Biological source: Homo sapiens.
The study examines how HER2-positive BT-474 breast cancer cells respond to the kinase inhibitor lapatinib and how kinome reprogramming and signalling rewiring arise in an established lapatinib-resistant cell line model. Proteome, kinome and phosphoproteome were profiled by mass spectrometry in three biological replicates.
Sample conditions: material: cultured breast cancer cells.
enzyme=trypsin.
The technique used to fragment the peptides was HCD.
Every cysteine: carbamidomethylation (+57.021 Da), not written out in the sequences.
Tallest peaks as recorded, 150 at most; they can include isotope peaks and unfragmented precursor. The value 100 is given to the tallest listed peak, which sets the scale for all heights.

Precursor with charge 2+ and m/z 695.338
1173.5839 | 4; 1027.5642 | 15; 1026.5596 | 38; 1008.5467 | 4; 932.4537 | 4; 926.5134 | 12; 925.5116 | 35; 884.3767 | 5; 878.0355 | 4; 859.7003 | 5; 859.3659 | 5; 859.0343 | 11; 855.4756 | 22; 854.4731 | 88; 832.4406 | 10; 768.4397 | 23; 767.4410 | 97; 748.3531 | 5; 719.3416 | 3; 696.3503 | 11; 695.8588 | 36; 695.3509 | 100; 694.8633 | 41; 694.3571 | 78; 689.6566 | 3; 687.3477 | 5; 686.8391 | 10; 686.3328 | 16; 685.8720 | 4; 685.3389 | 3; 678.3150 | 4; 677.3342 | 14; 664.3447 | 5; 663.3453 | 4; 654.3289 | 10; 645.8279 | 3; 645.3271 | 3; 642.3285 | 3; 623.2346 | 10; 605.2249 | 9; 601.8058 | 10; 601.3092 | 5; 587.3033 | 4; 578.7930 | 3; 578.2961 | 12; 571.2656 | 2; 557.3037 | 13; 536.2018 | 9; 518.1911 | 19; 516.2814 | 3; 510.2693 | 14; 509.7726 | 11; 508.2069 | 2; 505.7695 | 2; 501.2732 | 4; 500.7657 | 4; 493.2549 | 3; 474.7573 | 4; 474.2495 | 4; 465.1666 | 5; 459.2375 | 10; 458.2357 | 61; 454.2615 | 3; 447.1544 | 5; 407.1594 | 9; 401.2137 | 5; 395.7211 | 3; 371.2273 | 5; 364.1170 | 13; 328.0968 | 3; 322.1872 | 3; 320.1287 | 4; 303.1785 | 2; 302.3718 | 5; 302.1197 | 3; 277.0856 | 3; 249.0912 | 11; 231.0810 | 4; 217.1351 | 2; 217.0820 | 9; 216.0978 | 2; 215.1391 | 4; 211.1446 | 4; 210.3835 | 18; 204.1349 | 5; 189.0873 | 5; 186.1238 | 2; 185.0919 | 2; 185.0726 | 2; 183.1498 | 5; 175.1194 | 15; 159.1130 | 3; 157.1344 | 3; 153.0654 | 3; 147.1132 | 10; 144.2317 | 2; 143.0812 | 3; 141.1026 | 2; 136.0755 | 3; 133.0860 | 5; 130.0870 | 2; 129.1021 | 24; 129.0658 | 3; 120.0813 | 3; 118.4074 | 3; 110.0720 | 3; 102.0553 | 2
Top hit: SEM[Oxidation]TASPLVGPER 99%
Modifications: oxidation on M3
Calculated mass: 1388.6606 Da
Share of listed intensity explained: 52%
Backbone bonds with an ion: 9 of 12
Protein: Serine/threonine-protein kinase MARK1 (MARK1, Q9P0L2)
Position in protein: 470-482
Organism: Homo sapiens
Observed mass: 1388.661 Da
Residues the ladder does not order: S1-E2, P7-L8, P11-E12
Interpreted peaks: 102.0553 -> immonium E; 175.1194 -> y1; 183.1498 -> internal-PL-CO; 185.0919 -> internal-SP; 189.0873 -> a2; 211.1446 -> internal-PL; 217.0820 -> b2; 231.0810 -> internal-M[Oxidation]T-H2O; 249.0912 -> internal-M[Oxidation]T; 277.0856 -> internal-EM[Oxidation]; 302.1197 -> internal-M[Oxidation]TA-H2O; 320.1287 -> internal-M[Oxidation]TA; 364.1170 -> b3; 401.2137 -> y3; 407.1594 -> internal-M[Oxidation]TAS; 447.1544 -> b4-H2O; 458.2357 -> y4; 459.2375 -> y4 iso1; 465.1666 -> b4; 508.2069 -> a5; 518.1911 -> b5-H2O; 536.2018 -> b5; 557.3037 -> y5; 578.2961 -> y11-H2O 2+; 578.7930 -> y11-H2O 2+ iso1; 587.3033 -> y11 2+; 605.2249 -> b6-H2O; 623.2346 -> b6; 686.3328 -> precursor-H2O 2+; 686.8391 -> precursor-H2O 2+ iso1; 767.4410 -> y7; 768.4397 -> y7 iso1; 854.4731 -> y8; 855.4756 -> y8 iso1; 925.5116 -> y9; 926.5134 -> y9 iso1; 1008.5467 -> y10-H2O; 1026.5596 -> y10; 1027.5642 -> y10 iso1; 1173.5839 -> y11